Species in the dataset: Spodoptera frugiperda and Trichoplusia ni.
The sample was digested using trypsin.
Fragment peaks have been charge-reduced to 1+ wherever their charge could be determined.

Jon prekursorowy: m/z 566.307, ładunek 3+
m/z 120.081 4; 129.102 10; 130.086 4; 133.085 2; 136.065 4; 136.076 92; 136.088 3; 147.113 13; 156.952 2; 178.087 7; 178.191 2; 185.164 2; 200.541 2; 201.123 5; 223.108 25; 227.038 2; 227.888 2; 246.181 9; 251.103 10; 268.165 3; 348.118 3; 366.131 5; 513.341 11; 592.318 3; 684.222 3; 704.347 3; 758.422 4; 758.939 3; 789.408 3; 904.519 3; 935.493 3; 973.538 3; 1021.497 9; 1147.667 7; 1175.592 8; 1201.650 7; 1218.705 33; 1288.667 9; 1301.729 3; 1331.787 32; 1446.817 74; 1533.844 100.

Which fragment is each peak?
147.113 is y1, 246.181 is y2, 513.341 is y5, 1147.667 is y10, 1218.705 is y11, 1331.787 is y12, 1446.817 is y13, 1533.844 is y14, 251.103 is b2, 366.131 is b3, 129.102 is y1-H2O, 130.086 is y1-NH3, 758.422 is y14-H2O(2+), 348.118 is b3-H2O, 223.108 is a2, 268.165 is int PGL, 120.081 is imm. F, 136.076 is imm. Y

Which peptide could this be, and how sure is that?
YSDLASRPFFPGLVK
Confidence: very high

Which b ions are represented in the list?
b2 and b3.

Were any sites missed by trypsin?
Zero missed sites.

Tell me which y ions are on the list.
y1, y2, y5, y10, y11, y12, y13 and y14.

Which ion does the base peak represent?
The ion observed at m/z 1533.844 is y14. It represents the last 14 residues (SDLASRPFFPGLVK), charge 1+.